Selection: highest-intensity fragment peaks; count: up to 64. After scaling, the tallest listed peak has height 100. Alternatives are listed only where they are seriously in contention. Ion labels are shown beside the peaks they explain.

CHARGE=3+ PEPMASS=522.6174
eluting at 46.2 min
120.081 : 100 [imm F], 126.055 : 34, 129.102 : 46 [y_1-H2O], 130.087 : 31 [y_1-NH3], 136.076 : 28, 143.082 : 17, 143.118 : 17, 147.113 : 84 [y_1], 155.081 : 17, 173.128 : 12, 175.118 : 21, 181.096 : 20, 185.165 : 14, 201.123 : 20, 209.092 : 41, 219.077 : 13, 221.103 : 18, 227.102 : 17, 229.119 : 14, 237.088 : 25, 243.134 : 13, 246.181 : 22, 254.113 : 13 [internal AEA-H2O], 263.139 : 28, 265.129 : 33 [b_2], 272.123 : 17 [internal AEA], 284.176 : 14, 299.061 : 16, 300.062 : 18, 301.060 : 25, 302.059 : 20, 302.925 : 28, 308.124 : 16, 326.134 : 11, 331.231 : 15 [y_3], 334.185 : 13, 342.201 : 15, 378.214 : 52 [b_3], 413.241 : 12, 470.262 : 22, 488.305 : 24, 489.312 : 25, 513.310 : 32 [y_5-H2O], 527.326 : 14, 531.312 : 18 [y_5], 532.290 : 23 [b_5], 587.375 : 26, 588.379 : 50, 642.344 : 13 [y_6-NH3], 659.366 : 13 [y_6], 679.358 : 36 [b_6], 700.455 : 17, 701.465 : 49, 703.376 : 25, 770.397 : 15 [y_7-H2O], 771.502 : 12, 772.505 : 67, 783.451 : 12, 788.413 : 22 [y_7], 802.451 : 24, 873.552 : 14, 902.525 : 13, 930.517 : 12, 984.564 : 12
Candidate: [Delta:H(2)C(2)]-THLPGFVEQAEALK - 85%; else another sequence or form - 15%
Calculated monoisotopic mass: 1564.8249 Da
Precursor mass error: +3.5 ppm
Bond coverage: 9 of 13
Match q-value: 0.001
Protein match: Peroxiredoxin-5, mitochondrial (PRDX5, P30044)
Position in protein: 103-116
Neutral mass: 1564.830 Da
Order not shown by the fragments: T1-H2, P4-G5, A10-E11, A12-L13

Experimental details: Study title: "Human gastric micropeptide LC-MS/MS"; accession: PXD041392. Derived from Homo sapiens. Experimental condition: extract: 3-10 kDa ultrafiltration fraction. The peptides come from proteins digested with trypsin. Which instrument and fragmentation? Orbitrap Fusion Lumos and HCD.